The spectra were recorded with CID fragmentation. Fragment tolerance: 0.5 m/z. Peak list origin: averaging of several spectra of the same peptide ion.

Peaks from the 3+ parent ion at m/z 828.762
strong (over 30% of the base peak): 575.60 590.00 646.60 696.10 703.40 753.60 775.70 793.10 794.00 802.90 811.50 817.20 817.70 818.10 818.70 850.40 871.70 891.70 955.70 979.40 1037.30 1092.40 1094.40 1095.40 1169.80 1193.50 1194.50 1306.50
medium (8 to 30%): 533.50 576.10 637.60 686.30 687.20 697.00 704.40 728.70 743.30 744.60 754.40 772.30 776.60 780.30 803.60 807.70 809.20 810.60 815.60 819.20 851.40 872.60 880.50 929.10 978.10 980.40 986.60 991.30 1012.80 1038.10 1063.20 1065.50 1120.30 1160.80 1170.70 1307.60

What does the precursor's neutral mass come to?
2483.264 Da, obtained as 3 × (m/z − 1.00728).

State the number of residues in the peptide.
A total of 22 residues.

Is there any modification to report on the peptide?
No modifications to list.

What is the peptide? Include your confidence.
LGIQTDDKGHILVDEFQNTNVK, 99%

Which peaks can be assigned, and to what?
[(703.40, "y_6"), (850.40, "y_7"), (979.40, "y_8"), (1094.40, "y_9"), (1193.50, "y_10"), (1306.50, "y_11"), (871.70, "y_15^2"), (929.10, "y_16^2"), (986.60, "y_17^2"), (1037.30, "y_18^2"), (772.30, "y_20^3"), (743.30, "b_7"), (1065.50, "b_10"), (533.50, "b_10^2"), (590.00, "b_11^2"), (646.60, "b_12^2"), (696.10, "b_13^2"), (753.60, "b_14^2"), (817.70, "b_15^2"), (891.70, "b_16^2"), (955.70, "b_17^2"), (1063.20, "b_19^2"), (1120.30, "b_20^2"), (1169.80, "b_21^2"), (780.30, "b_21^3"), (686.30, "y_6-NH3"), (704.40, "y_6+i"), (851.40, "y_7+i"), (980.40, "y_8+i"), (1095.40, "y_9+i"), (1194.50, "y_10+i"), (1307.60, "y_11+i")]